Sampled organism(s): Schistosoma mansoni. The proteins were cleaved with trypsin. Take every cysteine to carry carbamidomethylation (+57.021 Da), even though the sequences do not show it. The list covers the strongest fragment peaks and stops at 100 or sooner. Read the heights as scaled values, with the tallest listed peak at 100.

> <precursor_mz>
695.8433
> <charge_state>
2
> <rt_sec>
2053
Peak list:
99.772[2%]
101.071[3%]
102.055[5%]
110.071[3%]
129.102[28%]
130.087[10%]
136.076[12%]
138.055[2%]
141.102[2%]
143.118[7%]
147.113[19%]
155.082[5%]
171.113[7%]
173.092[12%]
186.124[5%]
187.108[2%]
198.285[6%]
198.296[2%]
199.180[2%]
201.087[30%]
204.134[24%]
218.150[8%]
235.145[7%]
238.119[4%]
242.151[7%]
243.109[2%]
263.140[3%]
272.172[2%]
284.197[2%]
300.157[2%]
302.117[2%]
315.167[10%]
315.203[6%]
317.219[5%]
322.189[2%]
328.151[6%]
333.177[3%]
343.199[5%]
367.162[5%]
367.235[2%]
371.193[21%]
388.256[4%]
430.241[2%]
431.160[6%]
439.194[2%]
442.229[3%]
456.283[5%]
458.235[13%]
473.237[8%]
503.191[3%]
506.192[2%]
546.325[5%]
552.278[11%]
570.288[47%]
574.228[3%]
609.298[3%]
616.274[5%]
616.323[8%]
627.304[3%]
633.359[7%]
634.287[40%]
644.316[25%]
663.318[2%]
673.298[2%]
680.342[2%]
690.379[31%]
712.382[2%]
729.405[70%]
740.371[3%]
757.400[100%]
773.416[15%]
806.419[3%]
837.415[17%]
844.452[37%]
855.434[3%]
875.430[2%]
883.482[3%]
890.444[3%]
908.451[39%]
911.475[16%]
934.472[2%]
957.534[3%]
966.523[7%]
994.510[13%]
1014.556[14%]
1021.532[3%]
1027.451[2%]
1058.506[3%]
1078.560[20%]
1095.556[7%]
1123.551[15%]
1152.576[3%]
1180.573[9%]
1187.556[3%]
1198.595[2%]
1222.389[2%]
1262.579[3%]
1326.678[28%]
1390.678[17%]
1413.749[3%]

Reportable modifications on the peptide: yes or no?
Yes, it is modified: oxidation on M9.

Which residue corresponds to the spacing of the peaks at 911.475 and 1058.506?
A difference of 147.031 is observed; it matches methionine (M) with oxidation, residue mass 147.035.

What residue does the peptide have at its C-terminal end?
Lysine, K.

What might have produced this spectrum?
RATEWLPGM[+15.9949]EGK
Confidence: 99%
Other contenders: none found

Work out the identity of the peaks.
102.055 [E immonium], 129.102 [y1-H2O+], 130.087 [y1-NH3+], 147.113 [y1+], 186.124 [y2-H2O+], 187.108 [y2-NH3+], 204.134 [y2+], 302.117 [int PGM[+15.9949]], 315.167 [y3-H2O+], 333.177 [y3+], 430.241 [a4+], 431.160 [int PGM[+15.9949]E], 458.235 [b4+], 473.237 [y5-CH4SO+], 570.288 [y6-CH4SO+], 616.274 [y6-H2O+], 616.323 [a5+], 634.287 [y6+], 644.316 [b5+], 729.405 [a6+], 740.371 [b6-NH3+], 757.400 [b6+], 883.482 [a8+], 911.475 [b8+], 994.510 [b9-CH4SO+], 1058.506 [b9+], 1123.551 [b10-CH4SO+], 1180.573 [b11-CH4SO+], 1187.556 [b10+], 1390.678 [prec+]
Apparently also in the isolation window: AEIGIAM[+15.9949]GSGTAVAK/2 at m/z 696.37, with 201.087 [b2+], 218.150 [y2+], 317.219 [y3+], 371.193 [b4+], 388.256 [y4+], 546.325 [y6+], 633.359 [y7+], 690.379 [y8+], 837.415 [y9+], 908.451 [y10+], 1021.532 [y11+], 1078.560 [y12+]